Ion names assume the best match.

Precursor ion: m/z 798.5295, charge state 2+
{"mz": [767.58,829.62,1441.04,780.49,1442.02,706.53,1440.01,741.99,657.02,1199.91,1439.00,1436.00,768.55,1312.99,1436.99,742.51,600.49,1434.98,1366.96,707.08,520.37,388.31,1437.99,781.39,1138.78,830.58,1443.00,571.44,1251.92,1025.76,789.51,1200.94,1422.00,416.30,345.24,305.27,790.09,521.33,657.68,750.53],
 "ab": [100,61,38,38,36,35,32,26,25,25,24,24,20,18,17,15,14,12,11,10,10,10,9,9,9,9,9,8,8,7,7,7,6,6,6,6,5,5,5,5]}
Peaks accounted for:
- 345.24: y3
- 571.44: y5
- 767.58: y7
- 1199.91: y8
- 600.49: y8^2
- 1312.99: y9
- 657.02: y9^2
- 706.53: y10^2
- 741.99: y11^2
- 829.62: b5
- 1025.76: b7
- 1138.78: b8
- 1251.92: b9
- 1422.00: b11
- 750.53: y7-NH3
- 789.51: precursor-H2O^2
- 768.55: y7 13C
- 830.58: b5 13C
- 1200.94: y8 13C
Peptide: [Acetyl]-AAVLK[TMTpro]PVLLGLR
Match probability: 99%
Modifications: acetylation on the N-terminus and a TMTpro tag on K5 | Chemical formula: C69[13C]7H135N17[15N]2O17 | Theoretical neutral mass: 1595.0459 Da | Precursor error: -0.9 ppm | Intensity explained: 55% | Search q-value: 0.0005 | Source protein: Programmed cell death protein 2-like (PDCD2L, Q9BRP1) | Observed mass: 1595.044 Da | Order not shown by the fragments: P6-V7, G10-L11

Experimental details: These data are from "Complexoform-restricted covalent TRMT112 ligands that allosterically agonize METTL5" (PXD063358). Organism of origin: Homo sapiens. Conditions of this sample: strain: Ramos; material: cells; extract: streptavidin enrichment of probe-labelled proteins (protein-directed ABPP); method: TMT multiplex, MS3, Orbitrap; multiplexed conditions: DMSO or competitors FWG-1A, FWG-1B, FWG-2A, FWG-2B (50 µM, 3 h) followed by alkyne probes FWG-3A, FWG-3B, FWG-4A, FWG-4B (10 µM, 1 h); fraction: 02. Enzyme used for proteolysis: trypsin. Fragment ions were generated by CID. The fragment scans are low resolution (about ±0.5 m/z).